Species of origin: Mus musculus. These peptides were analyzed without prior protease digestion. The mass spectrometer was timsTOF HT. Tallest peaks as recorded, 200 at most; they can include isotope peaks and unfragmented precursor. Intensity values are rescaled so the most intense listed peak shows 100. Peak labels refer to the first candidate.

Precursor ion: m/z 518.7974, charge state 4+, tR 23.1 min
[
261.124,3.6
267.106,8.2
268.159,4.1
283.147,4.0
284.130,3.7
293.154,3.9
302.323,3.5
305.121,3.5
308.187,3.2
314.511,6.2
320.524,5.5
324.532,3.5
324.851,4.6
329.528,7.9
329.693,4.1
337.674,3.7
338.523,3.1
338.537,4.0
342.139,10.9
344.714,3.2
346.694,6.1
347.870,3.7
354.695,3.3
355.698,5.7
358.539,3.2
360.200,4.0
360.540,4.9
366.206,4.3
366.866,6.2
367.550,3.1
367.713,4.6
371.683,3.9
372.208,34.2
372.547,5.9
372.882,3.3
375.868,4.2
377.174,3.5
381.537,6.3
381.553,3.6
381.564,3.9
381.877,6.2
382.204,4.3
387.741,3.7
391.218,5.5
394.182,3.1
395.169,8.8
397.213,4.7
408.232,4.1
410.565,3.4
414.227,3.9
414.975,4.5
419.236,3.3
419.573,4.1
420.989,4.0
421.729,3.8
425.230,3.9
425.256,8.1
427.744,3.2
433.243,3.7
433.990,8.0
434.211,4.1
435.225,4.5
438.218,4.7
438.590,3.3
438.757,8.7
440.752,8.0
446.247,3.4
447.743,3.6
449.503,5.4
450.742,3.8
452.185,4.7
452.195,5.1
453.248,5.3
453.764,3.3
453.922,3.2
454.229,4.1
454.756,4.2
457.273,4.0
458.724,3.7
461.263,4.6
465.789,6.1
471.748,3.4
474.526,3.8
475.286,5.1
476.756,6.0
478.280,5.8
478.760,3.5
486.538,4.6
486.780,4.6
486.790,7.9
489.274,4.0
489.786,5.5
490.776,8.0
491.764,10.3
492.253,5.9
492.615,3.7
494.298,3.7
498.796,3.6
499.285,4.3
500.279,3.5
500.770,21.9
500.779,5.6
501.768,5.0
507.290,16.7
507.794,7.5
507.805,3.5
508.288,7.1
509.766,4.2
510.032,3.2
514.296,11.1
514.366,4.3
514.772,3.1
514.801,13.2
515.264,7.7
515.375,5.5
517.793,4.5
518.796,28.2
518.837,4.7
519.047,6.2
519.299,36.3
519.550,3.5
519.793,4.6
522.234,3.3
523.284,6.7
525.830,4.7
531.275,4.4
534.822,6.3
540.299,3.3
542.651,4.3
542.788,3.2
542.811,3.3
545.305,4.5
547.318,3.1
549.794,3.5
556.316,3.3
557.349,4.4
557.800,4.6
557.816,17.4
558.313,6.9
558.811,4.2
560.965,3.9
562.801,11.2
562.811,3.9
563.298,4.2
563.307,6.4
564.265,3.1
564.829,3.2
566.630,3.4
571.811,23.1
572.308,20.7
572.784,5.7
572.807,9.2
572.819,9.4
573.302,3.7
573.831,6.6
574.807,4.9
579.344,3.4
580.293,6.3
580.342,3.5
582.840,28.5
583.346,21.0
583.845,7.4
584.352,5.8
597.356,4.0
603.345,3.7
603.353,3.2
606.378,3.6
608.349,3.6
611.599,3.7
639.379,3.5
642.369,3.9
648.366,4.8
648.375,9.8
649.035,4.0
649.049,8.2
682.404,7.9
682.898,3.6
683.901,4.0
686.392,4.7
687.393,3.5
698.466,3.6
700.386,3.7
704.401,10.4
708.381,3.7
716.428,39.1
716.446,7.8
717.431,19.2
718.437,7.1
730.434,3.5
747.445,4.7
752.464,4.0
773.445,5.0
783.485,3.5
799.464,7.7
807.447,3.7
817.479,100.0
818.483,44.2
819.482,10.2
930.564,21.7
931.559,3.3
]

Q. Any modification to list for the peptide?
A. Affirmative: acetylation on the N-terminus.

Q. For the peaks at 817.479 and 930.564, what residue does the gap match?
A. The two peaks differ by 113.085; this matches leucine or isoleucine (L/I), residue mass 113.084.

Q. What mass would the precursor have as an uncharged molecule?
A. Mass (neutral) 2071.160 Da, computed as (m/z − 1.00728) × 4.

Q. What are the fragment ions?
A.
| m/z | ion |
|---|---|
| 514.366 | y4 |
| 716.428 | y6 +SD |
| 817.479 | y7 +T |
| 930.564 | y8 +I |
| 465.789 | y8++ |
| 582.840 | y10++ +PH |
| 639.379 | y11++ +I |
| 648.375 | y17+++ |
| 486.538 | y17++++ |
| 267.106 | b2 +[Acetyl]-SH |
| 395.169 | b3 +Q |
| 452.185 | b4 +G |
| 580.293 | b5 +K |
| 708.381 | b6 +K |
| 354.695 | b6++ |
| 454.756 | b8++ +SI |
| 571.811 | b10++ +PH |
| 381.537 | b10+++ |
| 419.236 | b11+++ +I |
| 799.464 | y7-H2O |
| 457.273 | y8-NH3++ |
| 573.831 | y10-H2O++ |
| 446.247 | b8-NH3++ |
| 562.801 | b10-H2O++ |
| 514.296 | parent-H2O++++ |
| 518.796 | parent++++ |
| 419.573 | b11+++ M+1 |
| 486.790 | y17++++ M+1 |
| 519.047 | parent++++ M+1 |
| 563.298 | b10-H2O++ M+1 |
| 563.307 | b10-H2O++ M+1 |
| 572.308 | b10++ M+1 |
| 572.807 | b10++ M+2 |
| 583.346 | y10++ M+1 |
| 583.845 | y10++ M+2 |
| 584.352 | y10++ M+3 |
| 717.431 | y6 M+1 |
| 718.437 | y6 M+2 |
| 818.483 | y7 M+1 |
| 819.482 | y7 M+2 |

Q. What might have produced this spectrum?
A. [Acetyl]-SHQGKKSIPHITSDRLLI - 99%